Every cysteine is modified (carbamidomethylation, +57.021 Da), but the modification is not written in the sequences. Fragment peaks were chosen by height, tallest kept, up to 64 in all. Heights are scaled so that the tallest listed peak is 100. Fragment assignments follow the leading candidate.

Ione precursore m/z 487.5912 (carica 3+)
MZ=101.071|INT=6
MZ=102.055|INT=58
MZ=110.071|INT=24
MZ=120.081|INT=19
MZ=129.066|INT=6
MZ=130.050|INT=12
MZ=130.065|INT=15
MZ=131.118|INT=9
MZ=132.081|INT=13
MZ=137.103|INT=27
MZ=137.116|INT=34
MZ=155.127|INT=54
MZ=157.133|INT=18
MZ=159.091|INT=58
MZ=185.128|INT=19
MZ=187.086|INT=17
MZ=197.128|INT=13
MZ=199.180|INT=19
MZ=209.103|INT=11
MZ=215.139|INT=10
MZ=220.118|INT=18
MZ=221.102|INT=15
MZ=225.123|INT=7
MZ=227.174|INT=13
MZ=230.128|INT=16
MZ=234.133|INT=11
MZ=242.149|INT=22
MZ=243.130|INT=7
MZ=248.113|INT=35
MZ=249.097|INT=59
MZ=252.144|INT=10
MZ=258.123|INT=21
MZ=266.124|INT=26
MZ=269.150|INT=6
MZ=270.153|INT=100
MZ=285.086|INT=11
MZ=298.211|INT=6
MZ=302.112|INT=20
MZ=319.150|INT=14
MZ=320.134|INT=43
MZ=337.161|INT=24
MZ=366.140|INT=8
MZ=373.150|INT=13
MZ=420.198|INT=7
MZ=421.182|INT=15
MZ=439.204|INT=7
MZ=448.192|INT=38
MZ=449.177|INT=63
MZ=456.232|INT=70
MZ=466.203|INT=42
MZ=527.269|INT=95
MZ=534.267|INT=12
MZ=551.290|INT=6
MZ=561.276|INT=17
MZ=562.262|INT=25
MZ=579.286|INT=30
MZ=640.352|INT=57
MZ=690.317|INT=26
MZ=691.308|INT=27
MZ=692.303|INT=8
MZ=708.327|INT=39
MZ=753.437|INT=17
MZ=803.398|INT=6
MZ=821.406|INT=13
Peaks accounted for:
m/z 155.127: y1+ +K[+8.0142]
m/z 270.153: y2+ +D
m/z 456.232: y3+ +W
m/z 527.269: y4+ +A
m/z 640.352: y5+ +L
m/z 753.437: y6+ +I
m/z 266.124: b2+ +QH
m/z 337.161: b3+ +A
m/z 466.203: b4+ +E
m/z 579.286: b5+ +I
m/z 708.327: b6+ +E
m/z 821.406: b7+ +I
m/z 137.116: y1-H2O+
m/z 252.144: y2-H2O+
m/z 439.204: y3-NH3+
m/z 248.113: b2-H2O+
m/z 249.097: b2-NH3+
m/z 319.150: b3-H2O+
m/z 320.134: b3-NH3+
m/z 448.192: b4-H2O+
m/z 449.177: b4-NH3+
m/z 561.276: b5-H2O+
m/z 562.262: b5-NH3+
m/z 690.317: b6-H2O+
m/z 691.308: b6-NH3+
m/z 803.398: b7-H2O+
m/z 101.071: a1+
m/z 551.290: a5+
m/z 157.133: int. LA-CO
m/z 185.128: int. LA
m/z 199.180: int. IL-CO
m/z 209.103: int. HA
m/z 227.174: int. IL
m/z 230.128: int. AW-CO
m/z 258.123: int. AW
m/z 298.211: int. ILA
m/z 302.112: int. WD
m/z 373.150: int. AWD
m/z 102.055: Imm-E
m/z 110.071: Imm-H
m/z 159.091: Imm-W
Match: QHAEIEILAWDK[+8.0142] 99%
PTMs: a heavy SILAC label on K12; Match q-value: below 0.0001; Protein match: Mediator of DNA damage checkpoint protein 1 (MDC1, Q14676); Residues whose order the peaks leave open: Q1-H2

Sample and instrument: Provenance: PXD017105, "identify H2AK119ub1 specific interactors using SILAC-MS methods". Taxonomy: Homo sapiens. Conditions of this sample: strain: HEK293T; material: nuclear extract pull-down; extract: mononucleosome pull-down, in-gel digest; bait: H2AK119ub1 mononucleosome and unmodified H2A mononucleosome mixed. Digestion was done with trypsin. Instrument used: Q Exactive. Fragmentation used: HCD.